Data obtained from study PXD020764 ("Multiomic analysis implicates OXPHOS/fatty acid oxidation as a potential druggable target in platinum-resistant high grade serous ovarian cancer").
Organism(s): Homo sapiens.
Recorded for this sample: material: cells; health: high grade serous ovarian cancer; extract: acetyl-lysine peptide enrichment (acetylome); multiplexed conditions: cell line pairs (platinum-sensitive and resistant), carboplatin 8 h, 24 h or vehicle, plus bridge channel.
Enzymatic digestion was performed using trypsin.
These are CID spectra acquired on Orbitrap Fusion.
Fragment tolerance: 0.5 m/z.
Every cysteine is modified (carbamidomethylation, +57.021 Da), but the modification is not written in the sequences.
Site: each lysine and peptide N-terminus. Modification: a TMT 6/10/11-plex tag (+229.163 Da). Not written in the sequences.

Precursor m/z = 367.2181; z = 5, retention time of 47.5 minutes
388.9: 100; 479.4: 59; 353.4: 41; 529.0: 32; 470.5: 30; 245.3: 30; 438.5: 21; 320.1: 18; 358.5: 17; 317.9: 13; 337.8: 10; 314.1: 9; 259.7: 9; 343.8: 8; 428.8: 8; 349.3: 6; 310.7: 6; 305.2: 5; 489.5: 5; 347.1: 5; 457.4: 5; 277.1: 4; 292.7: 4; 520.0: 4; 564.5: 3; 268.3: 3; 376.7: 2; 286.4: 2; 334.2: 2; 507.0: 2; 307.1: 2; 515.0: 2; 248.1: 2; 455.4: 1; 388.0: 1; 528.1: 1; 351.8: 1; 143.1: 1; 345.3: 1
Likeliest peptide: HGRYLTVAAVFRGR
Est. probability: 99%
Other possibilities: nothing close
Formula: C80[13C]4H135N26[15N]O19
Monoisotopic mass: 1831.0532 Da
Precursor mass error: +0.5 ppm
Share of listed intensity explained: 58%
Neutral mass: 1831.054 Da
Annotation:
ion	m/z
y7^2	388.9
b6^2	479.4
b7^2	529.0
y12^3	470.5
y8^2	438.5
y5^2	317.9
y7^3	259.7
b5^2	428.8
b8^2	564.5
y4^2	268.3